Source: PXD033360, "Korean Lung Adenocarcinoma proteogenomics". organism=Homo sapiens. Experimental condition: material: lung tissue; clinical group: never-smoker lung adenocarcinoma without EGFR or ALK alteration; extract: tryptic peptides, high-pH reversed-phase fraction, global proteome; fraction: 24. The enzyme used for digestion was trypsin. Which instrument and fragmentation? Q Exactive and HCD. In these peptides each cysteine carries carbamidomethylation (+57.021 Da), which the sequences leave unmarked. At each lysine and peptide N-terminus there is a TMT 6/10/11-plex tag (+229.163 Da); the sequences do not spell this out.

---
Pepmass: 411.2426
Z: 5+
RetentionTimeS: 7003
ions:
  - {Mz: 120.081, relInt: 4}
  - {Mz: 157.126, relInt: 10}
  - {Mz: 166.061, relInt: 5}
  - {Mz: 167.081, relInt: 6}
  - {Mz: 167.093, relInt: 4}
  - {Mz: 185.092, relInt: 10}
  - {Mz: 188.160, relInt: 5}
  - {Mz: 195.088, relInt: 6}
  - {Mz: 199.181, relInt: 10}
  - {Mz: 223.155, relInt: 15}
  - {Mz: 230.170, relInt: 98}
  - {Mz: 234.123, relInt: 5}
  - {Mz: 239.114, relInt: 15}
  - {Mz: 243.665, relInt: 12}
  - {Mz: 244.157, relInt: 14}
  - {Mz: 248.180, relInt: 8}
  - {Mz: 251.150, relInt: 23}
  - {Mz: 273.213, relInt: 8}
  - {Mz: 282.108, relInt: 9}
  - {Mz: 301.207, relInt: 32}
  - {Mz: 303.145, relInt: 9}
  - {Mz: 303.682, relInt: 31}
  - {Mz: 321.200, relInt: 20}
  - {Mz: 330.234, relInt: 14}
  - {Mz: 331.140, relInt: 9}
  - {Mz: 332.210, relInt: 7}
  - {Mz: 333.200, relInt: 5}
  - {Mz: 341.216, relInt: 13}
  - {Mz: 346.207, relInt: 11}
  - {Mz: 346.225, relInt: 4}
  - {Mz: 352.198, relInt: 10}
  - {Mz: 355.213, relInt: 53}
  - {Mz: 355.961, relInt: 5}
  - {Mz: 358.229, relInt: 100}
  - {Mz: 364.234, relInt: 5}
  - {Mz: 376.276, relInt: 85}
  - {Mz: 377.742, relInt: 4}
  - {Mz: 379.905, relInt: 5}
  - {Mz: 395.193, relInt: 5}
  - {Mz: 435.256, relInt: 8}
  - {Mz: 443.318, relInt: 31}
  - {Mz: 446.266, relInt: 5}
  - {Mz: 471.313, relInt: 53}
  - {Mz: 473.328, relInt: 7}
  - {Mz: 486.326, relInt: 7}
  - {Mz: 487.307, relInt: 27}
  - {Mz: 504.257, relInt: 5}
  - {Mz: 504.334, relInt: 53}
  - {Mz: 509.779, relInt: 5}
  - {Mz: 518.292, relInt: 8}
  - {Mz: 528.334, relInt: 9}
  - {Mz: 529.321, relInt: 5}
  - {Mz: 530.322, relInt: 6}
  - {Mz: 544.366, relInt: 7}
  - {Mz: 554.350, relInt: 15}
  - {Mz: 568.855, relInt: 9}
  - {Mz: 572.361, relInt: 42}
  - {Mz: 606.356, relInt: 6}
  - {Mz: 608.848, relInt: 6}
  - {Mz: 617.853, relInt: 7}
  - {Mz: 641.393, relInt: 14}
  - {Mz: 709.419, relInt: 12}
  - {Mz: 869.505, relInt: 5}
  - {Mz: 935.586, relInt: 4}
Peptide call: AGLTHIITM[Oxidation]DLHQK (50%); or AGLTHLITM[Oxidation]DLHQK (35%)
Leucine and isoleucine cannot be told apart here.
Measured neutral mass: 2051.177 Da
Peak labels under the best match: 376.276: y(1), 504.334: y(2), 641.393: y(3), 321.200: y(3)^2, 377.742: y(4)^2, 869.505: y(5), 435.256: y(5)^2, 301.207: b(1), 358.229: b(2), 471.313: b(3), 572.361: b(4), 709.419: b(5), 355.213: b(5)^2, 935.586: b(7), 486.326: y(2)-H2O, 487.307: y(2)-NH3, 244.157: y(2)-NH3^2, 554.350: b(4)-H2O, 346.207: b(5)-H2O^2, 273.213: a(1), 330.234: a(2), 443.318: a(3), 544.366: a(4), 223.155: internal HI-CO, 239.114: internal TH, 251.150: internal HI, 352.198: internal LTH, 364.234: internal HII, 230.170: cleaved tag